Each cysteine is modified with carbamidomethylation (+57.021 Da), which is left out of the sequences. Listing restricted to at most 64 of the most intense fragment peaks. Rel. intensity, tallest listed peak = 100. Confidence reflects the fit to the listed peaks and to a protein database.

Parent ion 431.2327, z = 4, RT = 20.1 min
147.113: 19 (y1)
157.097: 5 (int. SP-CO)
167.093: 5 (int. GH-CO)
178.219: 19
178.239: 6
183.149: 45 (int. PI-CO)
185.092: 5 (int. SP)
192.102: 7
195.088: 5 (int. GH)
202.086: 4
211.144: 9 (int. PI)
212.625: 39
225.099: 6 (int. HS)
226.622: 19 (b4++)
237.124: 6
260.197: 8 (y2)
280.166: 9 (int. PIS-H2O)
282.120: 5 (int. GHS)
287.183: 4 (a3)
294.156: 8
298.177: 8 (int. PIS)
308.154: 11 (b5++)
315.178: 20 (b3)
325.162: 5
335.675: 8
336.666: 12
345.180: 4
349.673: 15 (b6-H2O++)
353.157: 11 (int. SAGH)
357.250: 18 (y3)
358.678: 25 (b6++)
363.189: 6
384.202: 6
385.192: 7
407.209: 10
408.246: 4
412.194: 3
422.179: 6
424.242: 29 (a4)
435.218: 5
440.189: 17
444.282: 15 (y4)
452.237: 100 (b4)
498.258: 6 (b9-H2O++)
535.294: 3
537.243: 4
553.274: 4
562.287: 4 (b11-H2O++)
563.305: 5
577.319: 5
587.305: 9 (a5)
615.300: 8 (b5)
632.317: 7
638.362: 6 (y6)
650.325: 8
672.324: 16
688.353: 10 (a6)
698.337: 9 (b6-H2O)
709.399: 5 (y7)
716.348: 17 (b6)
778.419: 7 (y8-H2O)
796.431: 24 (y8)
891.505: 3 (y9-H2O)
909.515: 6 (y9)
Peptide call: RTGHYTPISAGHSPLK
Confidence in the match: 99%
Modified residues: none | Elemental formula: C76H120N24O22 | Monoisotopic mass: 1720.9009 Da | Precursor error: +0.5 ppm | Explained intensity: 69% | Measured neutral mass: 1720.902 Da

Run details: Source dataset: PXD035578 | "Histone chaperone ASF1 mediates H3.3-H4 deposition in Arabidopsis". The biological material was derived from Arabidopsis thaliana. Sample conditions: strain: Col-0; method: IP-MS, 140 min gradient, Orbitrap. Peptides were generated by digestion with trypsin. Dissociation method: HCD.